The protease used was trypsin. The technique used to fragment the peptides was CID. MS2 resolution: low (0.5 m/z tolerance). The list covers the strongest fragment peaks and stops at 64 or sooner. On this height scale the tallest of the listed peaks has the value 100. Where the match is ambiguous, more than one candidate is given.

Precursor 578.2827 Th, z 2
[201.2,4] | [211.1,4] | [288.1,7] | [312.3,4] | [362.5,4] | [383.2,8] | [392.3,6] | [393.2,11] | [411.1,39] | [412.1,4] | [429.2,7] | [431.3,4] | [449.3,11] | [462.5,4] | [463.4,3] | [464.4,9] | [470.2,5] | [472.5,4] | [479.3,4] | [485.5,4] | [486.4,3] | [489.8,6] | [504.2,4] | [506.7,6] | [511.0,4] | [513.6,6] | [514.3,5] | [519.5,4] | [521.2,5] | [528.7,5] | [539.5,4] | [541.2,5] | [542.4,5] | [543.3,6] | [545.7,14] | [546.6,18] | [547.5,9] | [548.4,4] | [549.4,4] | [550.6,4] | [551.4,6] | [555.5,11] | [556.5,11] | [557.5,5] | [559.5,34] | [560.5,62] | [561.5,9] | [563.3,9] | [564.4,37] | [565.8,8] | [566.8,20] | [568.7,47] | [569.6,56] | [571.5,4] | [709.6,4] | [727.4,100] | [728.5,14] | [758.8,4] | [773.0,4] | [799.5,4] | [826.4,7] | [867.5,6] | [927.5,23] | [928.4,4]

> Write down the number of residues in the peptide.
Residue count: 10.

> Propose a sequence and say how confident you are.
EVTVYDSNTK, 0.99

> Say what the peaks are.
201.2  a_2
211.1  b_2-H2O
312.3  b_3-H2O
429.2  b_4
431.3  y_4-H2O
449.3  y_4
464.4  y_8^2+
564.4  y_5
569.6  p-H2O^2+
727.4  y_6
728.5  y_6 iso1
826.4  y_7
927.5  y_8
928.4  y_8 iso1